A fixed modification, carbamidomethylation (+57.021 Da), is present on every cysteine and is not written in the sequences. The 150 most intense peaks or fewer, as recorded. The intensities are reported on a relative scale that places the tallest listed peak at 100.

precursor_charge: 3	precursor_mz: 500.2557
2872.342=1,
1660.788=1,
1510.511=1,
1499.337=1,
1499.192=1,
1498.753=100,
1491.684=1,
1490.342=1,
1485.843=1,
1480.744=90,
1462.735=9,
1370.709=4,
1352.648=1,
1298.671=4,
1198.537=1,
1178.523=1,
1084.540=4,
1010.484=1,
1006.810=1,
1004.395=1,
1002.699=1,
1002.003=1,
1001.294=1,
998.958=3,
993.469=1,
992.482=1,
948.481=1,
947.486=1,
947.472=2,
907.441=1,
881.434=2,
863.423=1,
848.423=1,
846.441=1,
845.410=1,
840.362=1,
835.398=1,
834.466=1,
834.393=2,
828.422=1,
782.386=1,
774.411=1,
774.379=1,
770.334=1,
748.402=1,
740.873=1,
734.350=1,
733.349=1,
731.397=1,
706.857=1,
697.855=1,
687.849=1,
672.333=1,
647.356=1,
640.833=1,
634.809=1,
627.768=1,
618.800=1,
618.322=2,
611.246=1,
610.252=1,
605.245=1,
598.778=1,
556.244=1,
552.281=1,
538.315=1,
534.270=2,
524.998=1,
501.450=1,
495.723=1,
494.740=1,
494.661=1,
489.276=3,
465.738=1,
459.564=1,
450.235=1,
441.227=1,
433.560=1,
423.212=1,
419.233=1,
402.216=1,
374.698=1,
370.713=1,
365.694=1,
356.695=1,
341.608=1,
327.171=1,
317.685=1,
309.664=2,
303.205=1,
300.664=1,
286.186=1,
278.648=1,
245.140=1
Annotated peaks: y4++ at 245.140; y2-NH3 at 286.186; y5-H2O++ at 300.664; y5++ at 309.664; b6-H2O++ at 374.698; y10+++ at 433.560; b7++ at 441.227; y4 at 489.276; b4-H2O at 534.270; b4 at 552.281; b10++ at 598.778; y5 at 618.322; y10-H2O++ at 640.833; b5-H2O at 647.356; y6 at 733.349; b6-H2O at 748.402; y7 at 834.393; y7 iso1 at 835.398; b7-H2O at 863.423; b7 at 881.434; y8 at 947.472; y8 iso1 at 948.481; b8-H2O at 992.482; b8 at 1010.484; y9 at 1084.540; b10-H2O at 1178.523; y10 at 1298.671; b11 at 1352.648; p at 1498.753
Putative peptide: EAK(hib)HITDEADRK
Confidence: toss-up

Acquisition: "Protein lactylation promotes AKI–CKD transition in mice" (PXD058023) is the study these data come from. Source species: Mus musculus. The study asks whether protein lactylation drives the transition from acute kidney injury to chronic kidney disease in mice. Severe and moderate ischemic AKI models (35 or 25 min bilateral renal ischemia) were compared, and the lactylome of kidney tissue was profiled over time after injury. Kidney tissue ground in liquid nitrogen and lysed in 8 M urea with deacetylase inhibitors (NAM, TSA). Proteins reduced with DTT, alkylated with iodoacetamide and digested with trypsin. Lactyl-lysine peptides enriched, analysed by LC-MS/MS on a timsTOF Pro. Recorded for this sample: material: kidney. Cleavage enzyme: trypsin. Recorded on timsTOF Pro. Charge deconvolution was applied to those fragments whose charge was readable.